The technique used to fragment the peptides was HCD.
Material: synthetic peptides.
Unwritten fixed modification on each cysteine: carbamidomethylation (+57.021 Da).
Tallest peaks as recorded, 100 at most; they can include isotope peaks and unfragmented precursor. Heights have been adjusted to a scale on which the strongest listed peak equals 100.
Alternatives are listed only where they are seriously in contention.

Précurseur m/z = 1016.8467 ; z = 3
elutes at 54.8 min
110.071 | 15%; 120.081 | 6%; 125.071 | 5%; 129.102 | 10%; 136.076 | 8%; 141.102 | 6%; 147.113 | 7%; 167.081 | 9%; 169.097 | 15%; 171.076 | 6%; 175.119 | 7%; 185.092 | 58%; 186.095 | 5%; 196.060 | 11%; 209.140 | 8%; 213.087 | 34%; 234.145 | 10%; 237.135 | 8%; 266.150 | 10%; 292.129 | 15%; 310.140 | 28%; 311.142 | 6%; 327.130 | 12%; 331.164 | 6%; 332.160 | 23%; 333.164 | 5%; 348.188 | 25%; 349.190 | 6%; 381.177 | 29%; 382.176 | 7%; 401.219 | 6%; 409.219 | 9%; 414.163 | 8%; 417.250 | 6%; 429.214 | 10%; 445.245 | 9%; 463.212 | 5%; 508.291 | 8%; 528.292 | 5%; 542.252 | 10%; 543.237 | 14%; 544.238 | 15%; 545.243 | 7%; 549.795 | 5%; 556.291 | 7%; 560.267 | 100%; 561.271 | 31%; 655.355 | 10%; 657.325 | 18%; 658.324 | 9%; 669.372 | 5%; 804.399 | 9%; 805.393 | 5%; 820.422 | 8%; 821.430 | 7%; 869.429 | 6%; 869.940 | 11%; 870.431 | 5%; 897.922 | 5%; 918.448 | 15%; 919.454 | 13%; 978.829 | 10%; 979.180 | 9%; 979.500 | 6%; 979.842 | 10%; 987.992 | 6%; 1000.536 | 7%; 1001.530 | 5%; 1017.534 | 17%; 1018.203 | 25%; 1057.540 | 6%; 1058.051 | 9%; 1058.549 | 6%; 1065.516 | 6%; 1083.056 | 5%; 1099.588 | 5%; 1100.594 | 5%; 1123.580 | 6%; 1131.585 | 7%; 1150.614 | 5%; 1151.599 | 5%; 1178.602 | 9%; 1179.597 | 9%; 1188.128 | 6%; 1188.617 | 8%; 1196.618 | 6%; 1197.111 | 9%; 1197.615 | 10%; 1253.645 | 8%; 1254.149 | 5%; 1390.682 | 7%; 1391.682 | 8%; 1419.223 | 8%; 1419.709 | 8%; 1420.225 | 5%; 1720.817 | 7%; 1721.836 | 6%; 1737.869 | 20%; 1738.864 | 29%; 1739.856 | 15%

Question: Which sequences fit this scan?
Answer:
* DPPAYLFGTIHVPYTRVWDFIPDNSK (prob. 99%)

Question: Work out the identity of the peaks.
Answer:
ion	m/z
imm. H	110.071
imm. F	120.081
y1-H2O	129.102
imm. Y	136.076
internal PA-CO	141.102
y1	147.113
internal PA	169.097
a2	185.092
a2 isotope	186.095
internal HV-CO	209.140
b2	213.087
y2	234.145
internal HV	237.135
internal PPA	266.150
b3-H2O	292.129
b3	310.140
b3 isotope	311.142
internal PDN	327.130
y3-NH3	331.164
internal PAY	332.160
internal PAY isotope	333.164
y3	348.188
y3 isotope	349.190
b4	381.177
b4 isotope	382.176
internal GTIH	409.219
internal PDNS	414.163
internal PPAY	429.214
internal PAYL	445.245
y4	463.212
y5-H2O	542.252
y5-NH3	543.237
b5	544.238
b5 isotope	545.243
y5	560.267
y5 isotope	561.271
b6	657.325
b6 isotope	658.324
b7	804.399
y7	820.422
y7 isotope	821.430
y14^2	869.429
b18^2	1057.540
b18^2 isotope	1058.051
b18^2 2nd isotope	1058.549
y20^2	1196.618
y20^2 isotope	1197.111
y20^2 2nd isotope	1197.615
y14-NH3	1720.817
y14	1737.869
y14 isotope	1738.864
y14 2nd isotope	1739.856

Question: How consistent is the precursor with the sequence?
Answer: By calculation the m/z is 1016.8467, which means an error of 0.0 ppm.

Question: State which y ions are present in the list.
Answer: y1, y2, y3, y4, y5, y7, y14 and y20.

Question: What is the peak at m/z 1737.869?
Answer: Ion: y14. m/z: 1737.869. Corresponds to the last 14 residues (PYTRVWDFIPDNSK), charge 1+.

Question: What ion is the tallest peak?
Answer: The peak at m/z 560.267 is assigned to y5, which represents the last 5 residues (PDNSK), charge 1+.